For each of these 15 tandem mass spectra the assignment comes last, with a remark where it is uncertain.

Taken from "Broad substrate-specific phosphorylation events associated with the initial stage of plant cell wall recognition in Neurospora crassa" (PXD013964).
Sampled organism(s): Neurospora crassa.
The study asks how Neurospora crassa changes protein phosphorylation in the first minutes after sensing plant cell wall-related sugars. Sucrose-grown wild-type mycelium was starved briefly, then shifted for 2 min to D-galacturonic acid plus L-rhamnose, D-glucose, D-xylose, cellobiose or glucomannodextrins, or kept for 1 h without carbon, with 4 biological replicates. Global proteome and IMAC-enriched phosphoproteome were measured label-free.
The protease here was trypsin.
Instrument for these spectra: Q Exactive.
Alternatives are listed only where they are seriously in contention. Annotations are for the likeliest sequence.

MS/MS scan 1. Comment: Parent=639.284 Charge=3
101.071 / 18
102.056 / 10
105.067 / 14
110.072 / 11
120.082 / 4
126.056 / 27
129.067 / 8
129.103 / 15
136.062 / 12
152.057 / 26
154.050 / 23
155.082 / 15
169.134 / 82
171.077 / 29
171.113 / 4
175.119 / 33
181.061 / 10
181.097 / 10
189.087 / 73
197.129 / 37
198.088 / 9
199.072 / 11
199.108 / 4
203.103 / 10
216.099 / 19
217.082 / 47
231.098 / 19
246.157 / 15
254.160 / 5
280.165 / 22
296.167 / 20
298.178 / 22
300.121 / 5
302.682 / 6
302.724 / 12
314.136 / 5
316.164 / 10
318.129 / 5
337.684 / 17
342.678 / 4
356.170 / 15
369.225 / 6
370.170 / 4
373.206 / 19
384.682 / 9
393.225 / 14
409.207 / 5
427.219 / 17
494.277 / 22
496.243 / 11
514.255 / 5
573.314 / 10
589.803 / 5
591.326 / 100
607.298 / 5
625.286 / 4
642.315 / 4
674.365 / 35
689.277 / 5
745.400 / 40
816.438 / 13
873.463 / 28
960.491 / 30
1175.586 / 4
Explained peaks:
* 175.12 = y1
* 246.16 = y2
* 393.23 = y3
* 494.28 = y4
* 591.33 = y5
* 296.17 = y5(2+)
* 217.08 = b2
* 314.14 = b3
* 514.26 = b5
* 573.31 = y5-H2O
* 674.37 = y6-H3PO4
* 337.68 = y6-H3PO4(2+)
* 745.40 = y7-H3PO4
* 373.21 = y7-H3PO4(2+)
* 816.44 = y8-H3PO4
* 873.46 = y9-H3PO4
* 960.49 = y10-H3PO4
* 1175.59 = y12-H3PO4
* 199.07 = b2-H2O
* 496.24 = b5-H2O
* 625.29 = b6-H2O
* 189.09 = a2
* 129.07 = int(GA)
* 169.13 = int(PV-CO)
* 171.11 = int(PT-CO)
* 181.10 = int(PT-H2O)
* 197.13 = int(PV)
* 198.09 = int(SQ-H2O)
* 199.11 = int(PT)
* 203.10 = int(TE-CO)
* 216.10 = int(SQ)
* 231.10 = int(TE)
* 280.17 = int(PVT-H2O)
* 298.18 = int(PVT)
* 300.12 = int(TES-H2O)
* 318.13 = int(TES)
* 427.22 = int(EPVT)
* 642.32 = int(PVTESQ)
* 101.07 = immonium Q
* 102.06 = immonium E
* 120.08 = immonium F
Candidates, best first:
1. SEPVTESQSGAAT(ph)PTFAR, near certain
Modifications: phosphorylation on T13 | From protein: AMP-activated protein kinase glycogen-binding domain-containing protein (NCU06247, Q7SBR0) | Observed mass: 1914.830 Da

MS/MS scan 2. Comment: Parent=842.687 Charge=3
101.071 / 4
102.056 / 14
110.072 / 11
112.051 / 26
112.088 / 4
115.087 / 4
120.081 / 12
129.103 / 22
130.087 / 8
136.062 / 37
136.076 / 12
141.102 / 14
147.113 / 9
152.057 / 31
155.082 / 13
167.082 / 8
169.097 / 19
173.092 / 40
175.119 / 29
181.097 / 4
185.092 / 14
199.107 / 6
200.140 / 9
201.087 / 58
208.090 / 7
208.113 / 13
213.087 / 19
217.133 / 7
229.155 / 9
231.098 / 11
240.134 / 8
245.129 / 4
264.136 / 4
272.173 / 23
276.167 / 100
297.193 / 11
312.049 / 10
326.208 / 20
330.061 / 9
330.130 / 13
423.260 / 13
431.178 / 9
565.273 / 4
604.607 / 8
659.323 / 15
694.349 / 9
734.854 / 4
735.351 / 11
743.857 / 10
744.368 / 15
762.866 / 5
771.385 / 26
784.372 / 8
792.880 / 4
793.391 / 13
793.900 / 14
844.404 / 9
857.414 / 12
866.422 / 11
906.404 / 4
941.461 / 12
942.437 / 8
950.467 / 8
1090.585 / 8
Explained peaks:
* 175.12 = y1
* 276.17 = y2
* 201.09 = b2
* 330.13 = b3
* 431.18 = b4
* 659.32 = y12-H3PO4(2+)
* 173.09 = a2
* 102.06 = immonium E
* 112.09 = immonium R-NH3
* 120.08 = immonium F
Candidates, best first:
1. AEETPAPFTS(ph)PS(ph)ETRSSTVDTR, long shot
2. AEETPAPFTS(ph)PSETRSS(ph)TVDTR, long shot
3. AEETPAPFTS(ph)PSETRS(ph)STVDTR, long shot
4. AEETPAPFTS(ph)PSETRSST(ph)VDTR, long shot
Observed mass: 2525.039 Da

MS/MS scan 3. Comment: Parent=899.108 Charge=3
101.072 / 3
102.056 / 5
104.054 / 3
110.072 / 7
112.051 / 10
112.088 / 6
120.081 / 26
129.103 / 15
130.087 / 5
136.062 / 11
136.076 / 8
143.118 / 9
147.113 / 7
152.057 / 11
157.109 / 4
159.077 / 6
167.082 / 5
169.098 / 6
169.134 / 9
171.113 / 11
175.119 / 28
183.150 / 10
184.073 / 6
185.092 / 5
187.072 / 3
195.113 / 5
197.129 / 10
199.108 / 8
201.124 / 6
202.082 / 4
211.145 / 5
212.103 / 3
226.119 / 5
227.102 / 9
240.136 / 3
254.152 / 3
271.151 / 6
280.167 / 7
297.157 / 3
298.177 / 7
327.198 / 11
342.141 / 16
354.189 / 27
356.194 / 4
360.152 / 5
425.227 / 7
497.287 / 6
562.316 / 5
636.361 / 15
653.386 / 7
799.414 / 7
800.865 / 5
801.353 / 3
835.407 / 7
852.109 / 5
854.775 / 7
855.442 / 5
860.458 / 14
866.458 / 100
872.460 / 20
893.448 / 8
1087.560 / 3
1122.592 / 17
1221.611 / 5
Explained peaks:
* 175.12 = y1
* 653.39 = y5
* 327.20 = y5(2+)
* 1122.59 = y23(2+)
* 271.15 = b2
* 157.11 = y1-H2O
* 636.36 = y5-NH3
* 354.19 = b3-H3PO4
* 425.23 = b4-H3PO4
* 799.41 = b8-H3PO4
* 866.46 = prec-H3PO4(3+)
* 893.45 = prec-NH3(3+)
* 101.07 = immonium Q
* 112.09 = immonium R-NH3
Candidates, best first:
1. RNT(ph)ATSSVPSSGITSSSSAALPPQRR, toss-up
Observed mass: 2694.302 Da

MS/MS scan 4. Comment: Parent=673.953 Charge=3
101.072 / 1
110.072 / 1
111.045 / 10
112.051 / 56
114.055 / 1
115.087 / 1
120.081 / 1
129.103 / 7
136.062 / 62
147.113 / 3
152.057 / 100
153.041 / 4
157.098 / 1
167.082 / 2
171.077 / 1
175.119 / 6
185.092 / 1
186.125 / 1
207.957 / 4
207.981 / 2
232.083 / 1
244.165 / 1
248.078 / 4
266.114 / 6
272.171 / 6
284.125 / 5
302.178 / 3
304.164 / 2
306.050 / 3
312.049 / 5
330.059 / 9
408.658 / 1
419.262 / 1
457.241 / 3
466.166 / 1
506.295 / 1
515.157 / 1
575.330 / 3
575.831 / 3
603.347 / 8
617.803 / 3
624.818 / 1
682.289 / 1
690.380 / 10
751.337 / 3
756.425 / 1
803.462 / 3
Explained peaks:
* 147.11 = y1
* 419.26 = y4
* 506.30 = y5
* 603.35 = y6
* 302.18 = y6(2+)
* 690.38 = y7
* 803.46 = y8
* 515.16 = b9(2+)
* 129.10 = y1-H2O
* 408.66 = b8-H3PO4(2+)
* 466.17 = b9-H3PO4(2+)
* 110.07 = immonium H
Candidates, best first:
1. LGSS(ph)HS(ph)NADSTLSPSSGKK, long shot
2. LGS(ph)SHS(ph)NADSTLSPSSGKK, long shot
3. LGS(ph)S(ph)HSNADSTLSPSSGKK, long shot
Observed mass: 2018.837 Da

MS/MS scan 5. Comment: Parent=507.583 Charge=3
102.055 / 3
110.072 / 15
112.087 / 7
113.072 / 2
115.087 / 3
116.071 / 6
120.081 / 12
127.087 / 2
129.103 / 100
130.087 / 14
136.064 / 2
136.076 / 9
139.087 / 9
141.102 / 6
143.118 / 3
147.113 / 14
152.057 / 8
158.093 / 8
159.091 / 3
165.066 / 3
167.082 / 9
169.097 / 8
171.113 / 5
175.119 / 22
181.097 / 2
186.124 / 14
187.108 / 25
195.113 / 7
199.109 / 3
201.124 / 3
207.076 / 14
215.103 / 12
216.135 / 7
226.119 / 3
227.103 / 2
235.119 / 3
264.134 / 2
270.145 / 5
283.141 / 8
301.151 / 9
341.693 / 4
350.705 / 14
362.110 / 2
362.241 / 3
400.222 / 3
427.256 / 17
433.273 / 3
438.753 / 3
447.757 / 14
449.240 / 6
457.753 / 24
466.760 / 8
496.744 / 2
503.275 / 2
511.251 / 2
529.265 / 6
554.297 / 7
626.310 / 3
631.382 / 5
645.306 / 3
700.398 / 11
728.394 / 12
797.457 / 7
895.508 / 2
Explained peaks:
* 147.11 = y1
* 362.24 = y3
* 433.27 = y4
* 631.38 = y6
* 496.74 = y9(2+)
* 186.12 = b2
* 301.15 = b3
* 400.22 = b4
* 529.27 = b5
* 626.31 = b6
* 129.10 = y1-H2O
* 130.09 = y1-NH3
* 700.40 = y7-H3PO4
* 350.71 = y7-H3PO4(2+)
* 797.46 = y8-H3PO4
* 447.76 = y9-H3PO4(2+)
* 169.10 = b2-NH3
* 283.14 = b3-H2O
* 511.25 = b5-H2O
* 270.15 = int(PTA)
* 362.11 = int(PPS(ph))
* 102.06 = immonium E
Candidates, best first:
1. GKDVEPPS(ph)PTASKK, near certain
Modifications: phosphorylation on S8 | From protein: Uncharacterized protein (NCU01283, V5IMD1) | Observed mass: 1519.727 Da

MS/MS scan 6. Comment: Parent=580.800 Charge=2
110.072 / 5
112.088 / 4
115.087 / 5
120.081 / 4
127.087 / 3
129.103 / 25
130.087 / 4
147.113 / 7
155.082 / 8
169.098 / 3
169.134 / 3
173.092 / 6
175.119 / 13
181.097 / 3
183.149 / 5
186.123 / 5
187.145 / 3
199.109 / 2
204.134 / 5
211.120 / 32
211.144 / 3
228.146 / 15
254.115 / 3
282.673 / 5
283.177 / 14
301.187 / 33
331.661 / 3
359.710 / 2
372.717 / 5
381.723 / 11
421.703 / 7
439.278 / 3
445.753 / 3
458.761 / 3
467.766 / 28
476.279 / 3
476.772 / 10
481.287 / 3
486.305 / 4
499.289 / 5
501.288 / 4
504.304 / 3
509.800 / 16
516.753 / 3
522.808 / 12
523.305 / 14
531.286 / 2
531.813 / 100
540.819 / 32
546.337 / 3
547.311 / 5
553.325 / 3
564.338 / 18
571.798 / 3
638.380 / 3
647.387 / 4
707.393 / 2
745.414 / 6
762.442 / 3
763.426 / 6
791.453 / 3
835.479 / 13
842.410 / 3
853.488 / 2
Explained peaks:
* 147.11 = y1
* 204.13 = y2
* 301.19 = y3
* 499.29 = y5
* 228.15 = b2
* 331.66 = b5(2+)
* 129.10 = y1-H2O
* 130.09 = y1-NH3
* 186.12 = y2-H2O
* 283.18 = y3-H2O
* 835.48 = y8-H3PO4
* 211.12 = b2-NH3
* 564.34 = b5-H3PO4
* 282.67 = b5-H3PO4(2+)
* 762.44 = b7-H3PO4
* 842.41 = b7-H2O
* 381.72 = b7-H3PO4(2+)
* 421.70 = b7-H2O(2+)
* 458.76 = b9-H3PO4(2+)
* 531.81 = prec-H3PO4(2+)
* 571.80 = prec-H2O(2+)
* 127.09 = int(PG-CO)
* 155.08 = int(PG)
* 181.10 = int(PT-H2O)
* 199.11 = int(PT)
* 112.09 = immonium R-NH3
Candidates, best first:
1. ARPRT(ph)PTPGK, near certain
Modifications: phosphorylation on T5 | From protein: RRM domain-containing protein (NCU04164, V5IPH9) | Observed mass: 1159.585 Da

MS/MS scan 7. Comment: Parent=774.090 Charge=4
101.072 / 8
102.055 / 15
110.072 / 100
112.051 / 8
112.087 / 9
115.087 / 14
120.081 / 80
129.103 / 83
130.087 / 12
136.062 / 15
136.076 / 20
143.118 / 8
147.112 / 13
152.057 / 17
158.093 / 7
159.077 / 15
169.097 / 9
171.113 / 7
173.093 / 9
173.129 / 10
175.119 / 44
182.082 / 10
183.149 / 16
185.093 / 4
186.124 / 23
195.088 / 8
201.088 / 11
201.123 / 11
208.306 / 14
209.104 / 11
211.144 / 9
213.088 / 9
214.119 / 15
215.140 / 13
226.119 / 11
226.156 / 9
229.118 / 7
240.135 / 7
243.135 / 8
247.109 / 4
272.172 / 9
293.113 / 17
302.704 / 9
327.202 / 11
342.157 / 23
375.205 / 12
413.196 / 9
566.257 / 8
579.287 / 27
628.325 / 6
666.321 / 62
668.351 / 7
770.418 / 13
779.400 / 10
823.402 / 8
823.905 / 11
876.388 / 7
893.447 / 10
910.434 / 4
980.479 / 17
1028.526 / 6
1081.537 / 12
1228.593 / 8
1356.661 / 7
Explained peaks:
* 175.12 = y1
* 375.21 = y3
* 579.29 = y5
* 666.32 = y6
* 779.40 = y7
* 893.45 = y8
* 980.48 = y9
* 1081.54 = y10
* 1228.59 = y11
* 1356.66 = y13
* 342.16 = b3
* 413.20 = b4
* 628.33 = b6
* 158.09 = y1-NH3
* 159.08 = int(AS)
* 173.09 = int(AE-CO)
* 173.13 = int(IS-CO)
* 185.09 = int(PS)
* 195.09 = int(GH)
* 201.09 = int(AE)
* 201.12 = int(IS)
* 209.10 = int(HA)
* 226.16 = int(KP)
* 102.06 = immonium E
* 110.07 = immonium H
* 112.09 = immonium R-NH3
* 120.08 = immonium F
Candidates, best first:
1. FGHASKPSNS(ph)DTGFSHGAFTSNISGFAER, long shot
2. FGHASKPS(ph)NSDTGFSHGAFTSNISGFAER, long shot
3. FGHASKPSNSDTGFS(ph)HGAFTSNISGFAER, long shot
4. FGHASKPSNSDT(ph)GFSHGAFTSNISGFAER, long shot
From protein: Differentiation regulator (NCU06459, Q7RYW0) | Observed mass: 3092.331 Da

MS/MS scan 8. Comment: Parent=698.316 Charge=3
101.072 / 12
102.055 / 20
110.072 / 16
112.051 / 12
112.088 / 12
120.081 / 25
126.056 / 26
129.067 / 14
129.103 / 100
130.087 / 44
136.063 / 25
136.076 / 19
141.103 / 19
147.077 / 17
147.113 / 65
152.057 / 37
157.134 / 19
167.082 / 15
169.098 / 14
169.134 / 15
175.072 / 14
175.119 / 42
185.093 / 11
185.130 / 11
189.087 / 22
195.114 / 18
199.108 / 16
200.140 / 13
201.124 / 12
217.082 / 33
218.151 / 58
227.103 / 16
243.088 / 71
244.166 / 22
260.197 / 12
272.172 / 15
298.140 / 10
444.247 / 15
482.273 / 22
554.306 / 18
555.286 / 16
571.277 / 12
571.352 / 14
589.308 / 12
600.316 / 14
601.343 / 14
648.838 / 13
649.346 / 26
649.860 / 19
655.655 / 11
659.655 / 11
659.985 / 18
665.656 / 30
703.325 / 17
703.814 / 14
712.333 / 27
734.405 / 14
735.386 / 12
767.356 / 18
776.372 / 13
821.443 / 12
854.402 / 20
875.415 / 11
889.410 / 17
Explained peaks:
* 147.11 = y1
* 218.15 = y2
* 444.25 = y4
* 482.27 = b4
* 703.81 = b12(2+)
* 129.10 = y1-H2O
* 130.09 = y1-NH3
* 200.14 = y2-H2O
* 201.12 = y2-NH3
* 555.29 = y5-NH3
* 175.12 = b3-H2O(2+)
* 854.40 = b8-H3PO4
* 712.33 = b13-H3PO4(2+)
* 776.37 = b14-H3PO4(2+)
* 889.41 = b16-H3PO4(2+)
* 665.66 = prec-H3PO4(3+)
* 298.14 = int(PEA)
* 101.07 = immonium Q
* 102.06 = immonium E
* 112.09 = immonium R-NH3
Candidates, best first:
1. RPLDESSS(ph)PSRNDQPEAK, toss-up
2. RPLDES(ph)SSPSRNDQPEAK, long shot
3. RPLDESS(ph)SPSRNDQPEAK, long shot
From protein: KH domain RNA binding protein (NCU09237, Q7SCU3) | Observed mass: 2091.926 Da

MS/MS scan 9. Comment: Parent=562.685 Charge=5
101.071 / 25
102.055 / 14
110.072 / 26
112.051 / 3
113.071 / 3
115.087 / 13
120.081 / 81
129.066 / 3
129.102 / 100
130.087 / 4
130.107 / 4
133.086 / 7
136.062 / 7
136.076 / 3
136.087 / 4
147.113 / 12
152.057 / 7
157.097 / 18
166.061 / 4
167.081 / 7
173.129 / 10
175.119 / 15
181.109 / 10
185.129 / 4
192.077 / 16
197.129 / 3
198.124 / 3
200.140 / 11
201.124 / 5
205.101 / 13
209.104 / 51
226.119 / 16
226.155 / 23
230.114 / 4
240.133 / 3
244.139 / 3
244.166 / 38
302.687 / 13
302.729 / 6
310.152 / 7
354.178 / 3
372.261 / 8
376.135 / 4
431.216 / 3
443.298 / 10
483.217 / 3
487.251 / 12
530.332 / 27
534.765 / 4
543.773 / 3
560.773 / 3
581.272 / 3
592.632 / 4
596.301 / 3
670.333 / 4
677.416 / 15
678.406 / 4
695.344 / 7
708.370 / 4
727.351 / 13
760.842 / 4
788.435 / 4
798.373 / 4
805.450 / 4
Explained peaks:
* 147.11 = y1
* 244.17 = y2
* 372.26 = y3
* 443.30 = y4
* 530.33 = y5
* 805.45 = y7
* 209.10 = b2
* 310.15 = b3
* 695.34 = b6
* 129.10 = y1-H2O
* 130.09 = y1-NH3
* 226.16 = y2-H2O
* 788.44 = y7-NH3
* 431.22 = b8-H3PO4(2+)
* 543.77 = b10-H3PO4(2+)
* 181.11 = a2
* 354.18 = int(PQQ)
* 483.22 = int(PQQE)
* 487.25 = int(TQKE)
* 596.30 = int(PQQEL)
* 708.37 = int(PKPQQE)
* 101.07 = immonium Q
* 102.06 = immonium E
* 110.07 = immonium H
* 120.08 = immonium F
* 130.11 = y1-H2O+i
Candidates, best first:
1. AHTQKEPS(ph)PQPKPQQELQFSAKPK, very likely
Modifications: phosphorylation on S8 | From protein: SANT domain-containing protein (NCU10346, V5IN25) | Observed mass: 2808.389 Da

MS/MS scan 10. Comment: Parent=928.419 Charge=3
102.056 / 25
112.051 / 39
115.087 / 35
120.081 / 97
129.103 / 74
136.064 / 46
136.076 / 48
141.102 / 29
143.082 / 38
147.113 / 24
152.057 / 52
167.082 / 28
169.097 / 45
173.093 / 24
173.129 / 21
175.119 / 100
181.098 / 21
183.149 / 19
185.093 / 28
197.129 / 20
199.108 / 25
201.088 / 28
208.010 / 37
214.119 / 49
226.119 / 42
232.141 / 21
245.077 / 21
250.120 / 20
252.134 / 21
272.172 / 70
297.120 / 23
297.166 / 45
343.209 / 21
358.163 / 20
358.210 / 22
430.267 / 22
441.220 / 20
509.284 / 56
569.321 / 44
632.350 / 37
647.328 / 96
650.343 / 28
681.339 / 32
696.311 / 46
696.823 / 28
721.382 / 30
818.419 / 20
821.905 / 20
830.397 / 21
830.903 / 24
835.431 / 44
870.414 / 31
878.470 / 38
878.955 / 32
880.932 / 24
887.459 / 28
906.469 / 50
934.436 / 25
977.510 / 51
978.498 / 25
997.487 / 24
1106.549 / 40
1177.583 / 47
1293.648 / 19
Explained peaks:
* 175.12 = y1
* 650.34 = y6
* 721.38 = y7
* 835.43 = y8
* 906.47 = y9
* 977.51 = y10
* 1106.55 = y11
* 1177.58 = y12
* 441.22 = b5-H3PO4
* 569.32 = b6-H3PO4
* 102.06 = immonium E
* 120.08 = immonium F
Candidates, best first:
1. S(ph)GRASKPST(ph)PATGTFAEAANATTTTAR, long shot
2. SGRAS(ph)KPST(ph)PATGTFAEAANATTTTAR, long shot
3. S(ph)GRASKPS(ph)TPATGTFAEAANATTTTAR, long shot
4. S(ph)GRASKPSTPAT(ph)GTFAEAANATTTTAR, long shot
Observed mass: 2782.235 Da

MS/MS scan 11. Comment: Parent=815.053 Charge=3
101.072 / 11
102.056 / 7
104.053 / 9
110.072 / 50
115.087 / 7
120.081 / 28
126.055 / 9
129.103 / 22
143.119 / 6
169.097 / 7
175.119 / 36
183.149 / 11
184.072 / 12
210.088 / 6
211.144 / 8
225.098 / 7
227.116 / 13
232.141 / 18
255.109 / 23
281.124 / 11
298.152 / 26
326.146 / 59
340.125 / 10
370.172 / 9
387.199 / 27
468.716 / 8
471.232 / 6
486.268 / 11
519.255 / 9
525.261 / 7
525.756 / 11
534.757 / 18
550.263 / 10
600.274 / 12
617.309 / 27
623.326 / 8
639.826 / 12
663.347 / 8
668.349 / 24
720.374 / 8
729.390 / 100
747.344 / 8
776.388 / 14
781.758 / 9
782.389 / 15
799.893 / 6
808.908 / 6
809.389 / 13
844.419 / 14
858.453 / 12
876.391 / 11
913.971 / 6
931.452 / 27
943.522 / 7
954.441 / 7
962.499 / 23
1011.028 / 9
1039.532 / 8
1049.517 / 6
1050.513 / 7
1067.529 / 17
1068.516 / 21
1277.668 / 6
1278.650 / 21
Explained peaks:
* 175.12 = y1
* 232.14 = y2
* 519.26 = y5
* 729.39 = y7
* 844.42 = y8
* 931.45 = y9
* 1068.52 = y10
* 534.76 = y10(2+)
* 1278.65 = y12
* 639.83 = y12(2+)
* 1050.51 = y10-H2O
* 525.76 = y10-H2O(2+)
* 954.44 = b10-H3PO4
* 1067.53 = b11-H3PO4
* 1277.67 = b13-H3PO4
* 913.97 = b18-H3PO4(2+)
* 782.39 = prec-H3PO4(3+)
* 183.15 = int(LP-CO)
* 211.14 = int(LP)
* 225.10 = int(HS)
* 340.13 = int(HSD)
* 550.26 = int(PLHSD)
* 101.07 = immonium Q
* 102.06 = immonium E
* 110.07 = immonium H
Candidates, best first:
1. GSSSS(ph)RGPQQLPLHSDPIGTEGR, long shot
2. GSS(ph)SSRGPQQLPLHSDPIGTEGR, long shot
3. GS(ph)SSSRGPQQLPLHSDPIGTEGR, long shot
4. GSSS(ph)SRGPQQLPLHSDPIGTEGR, long shot
From protein: Vacuolar calcium ion transporter (NCU06366, V5IQ54) | Observed mass: 2442.137 Da

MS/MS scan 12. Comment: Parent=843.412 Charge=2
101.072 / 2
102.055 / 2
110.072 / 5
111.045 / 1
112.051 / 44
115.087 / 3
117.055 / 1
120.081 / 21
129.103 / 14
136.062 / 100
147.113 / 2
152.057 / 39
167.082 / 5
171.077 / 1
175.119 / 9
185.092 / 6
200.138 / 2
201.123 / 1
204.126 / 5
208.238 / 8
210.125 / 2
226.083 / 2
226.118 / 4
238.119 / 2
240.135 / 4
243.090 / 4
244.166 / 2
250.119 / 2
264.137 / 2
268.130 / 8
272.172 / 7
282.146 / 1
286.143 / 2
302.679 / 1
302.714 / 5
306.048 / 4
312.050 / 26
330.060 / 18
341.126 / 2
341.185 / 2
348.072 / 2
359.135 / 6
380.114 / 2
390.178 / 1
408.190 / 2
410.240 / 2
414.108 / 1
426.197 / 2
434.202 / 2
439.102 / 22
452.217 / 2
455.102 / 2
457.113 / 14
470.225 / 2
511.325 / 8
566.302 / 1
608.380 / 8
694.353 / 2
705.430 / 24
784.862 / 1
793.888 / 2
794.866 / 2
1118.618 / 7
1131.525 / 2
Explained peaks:
* 147.11 = y1
* 511.33 = y5
* 608.38 = y6
* 705.43 = y7
* 1118.62 = y12
* 129.10 = y1-H2O
* 200.14 = y2-H2O
* 201.12 = y2-NH3
* 185.09 = b2-H3PO4
* 282.15 = b3-H3PO4
* 470.23 = b5-H3PO4
Candidates, best first:
1. TT(ph)PSTPSSAAPPPPVAK, toss-up
2. TTPST(ph)PSSAAPPPPVAK, long shot
3. T(ph)TPSTPSSAAPPPPVAK, long shot
From protein: VPS9 domain-containing protein (NCU06435, U9W2R8) | Observed mass: 1684.809 Da

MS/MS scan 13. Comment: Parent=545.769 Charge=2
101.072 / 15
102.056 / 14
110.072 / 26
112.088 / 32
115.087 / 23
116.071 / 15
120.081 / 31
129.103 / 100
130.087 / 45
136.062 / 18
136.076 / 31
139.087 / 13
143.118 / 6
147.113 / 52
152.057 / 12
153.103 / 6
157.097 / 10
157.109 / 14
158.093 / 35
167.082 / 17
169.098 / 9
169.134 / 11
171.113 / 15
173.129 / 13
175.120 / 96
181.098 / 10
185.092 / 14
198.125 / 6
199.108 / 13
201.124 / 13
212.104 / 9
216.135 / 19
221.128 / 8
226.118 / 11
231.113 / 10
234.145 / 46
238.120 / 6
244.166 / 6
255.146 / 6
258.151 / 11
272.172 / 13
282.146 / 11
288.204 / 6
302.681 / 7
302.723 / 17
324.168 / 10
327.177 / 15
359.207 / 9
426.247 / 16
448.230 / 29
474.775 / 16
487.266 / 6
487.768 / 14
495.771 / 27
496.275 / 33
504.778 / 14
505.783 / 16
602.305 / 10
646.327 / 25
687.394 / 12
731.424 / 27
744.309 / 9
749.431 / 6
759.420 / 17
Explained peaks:
* 147.11 = y1
* 234.15 = y2
* 258.15 = b2
* 744.31 = b6
* 129.10 = y1-H2O
* 130.09 = y1-NH3
* 216.14 = y2-H2O
* 327.18 = b3-H3PO4
* 426.25 = b4-H3PO4
* 646.33 = b6-H3PO4
* 759.42 = b7-H3PO4
* 112.09 = immonium R-NH3
* 136.08 = immonium Y
Candidates, best first:
1. RTS(ph)VYGLSK, very likely
2. RT(ph)SVYGLSK, long shot
Modifications: phosphorylation on S3 | From protein: Leucine-rich repeat-containing protein 40 (NCU05545, Q7S718) | Observed mass: 1089.523 Da

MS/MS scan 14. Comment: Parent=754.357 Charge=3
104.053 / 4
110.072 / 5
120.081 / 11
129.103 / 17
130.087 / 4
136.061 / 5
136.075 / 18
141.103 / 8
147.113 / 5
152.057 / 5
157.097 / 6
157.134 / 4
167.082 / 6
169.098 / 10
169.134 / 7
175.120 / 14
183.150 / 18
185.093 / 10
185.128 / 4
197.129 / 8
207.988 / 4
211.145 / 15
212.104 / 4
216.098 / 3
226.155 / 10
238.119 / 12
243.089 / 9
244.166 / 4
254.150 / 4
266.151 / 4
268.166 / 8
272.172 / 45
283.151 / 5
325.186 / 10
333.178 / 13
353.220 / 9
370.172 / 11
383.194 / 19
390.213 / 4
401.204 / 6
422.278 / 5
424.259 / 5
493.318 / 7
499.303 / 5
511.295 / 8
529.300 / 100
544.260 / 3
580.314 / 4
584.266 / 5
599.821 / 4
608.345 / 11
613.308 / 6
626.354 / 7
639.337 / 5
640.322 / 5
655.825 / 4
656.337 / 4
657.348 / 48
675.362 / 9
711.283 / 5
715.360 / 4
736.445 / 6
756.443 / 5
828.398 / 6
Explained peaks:
* 175.12 = y1
* 272.17 = y2
* 711.28 = y7
* 584.27 = b6
* 613.31 = y7-H3PO4
* 828.40 = y9-H3PO4
* 136.08 = immonium Y
Candidates, best first:
1. VDPSANPLYPAPLNTGGSGT(ph)PR, toss-up
2. VDPSANPLYPAPLNTGGS(ph)GTPR, long shot
Observed mass: 2260.049 Da

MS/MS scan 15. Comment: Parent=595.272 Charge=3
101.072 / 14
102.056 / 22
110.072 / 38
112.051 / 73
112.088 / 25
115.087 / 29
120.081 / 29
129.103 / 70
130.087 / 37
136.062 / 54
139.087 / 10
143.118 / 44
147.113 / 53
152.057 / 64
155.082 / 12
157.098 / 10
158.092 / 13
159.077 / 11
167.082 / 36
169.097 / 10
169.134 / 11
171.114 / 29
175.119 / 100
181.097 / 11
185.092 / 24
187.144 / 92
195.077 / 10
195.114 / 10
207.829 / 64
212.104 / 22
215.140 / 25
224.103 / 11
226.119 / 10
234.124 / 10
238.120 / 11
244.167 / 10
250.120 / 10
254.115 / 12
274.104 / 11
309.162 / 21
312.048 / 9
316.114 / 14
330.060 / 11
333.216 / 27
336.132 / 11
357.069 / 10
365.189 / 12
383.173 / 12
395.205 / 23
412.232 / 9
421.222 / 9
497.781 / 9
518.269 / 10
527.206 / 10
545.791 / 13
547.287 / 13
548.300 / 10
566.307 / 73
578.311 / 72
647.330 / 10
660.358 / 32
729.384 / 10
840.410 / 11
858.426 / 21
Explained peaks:
* 147.11 = y1
* 333.22 = y3
* 660.36 = y6
* 171.11 = b2
* 129.10 = y1-H2O
* 130.09 = y1-NH3
* 729.38 = y7-H3PO4
* 365.19 = y7-H3PO4(2+)
* 858.43 = y8-H3PO4
* 143.12 = a2
* 102.06 = immonium E
Candidates, best first:
1. VASADEAALES(ph)PTESVK, very likely
Modifications: phosphorylation on S11 | From protein: Uncharacterized protein (NCU02080, Q7SEY4) | Observed mass: 1782.794 Da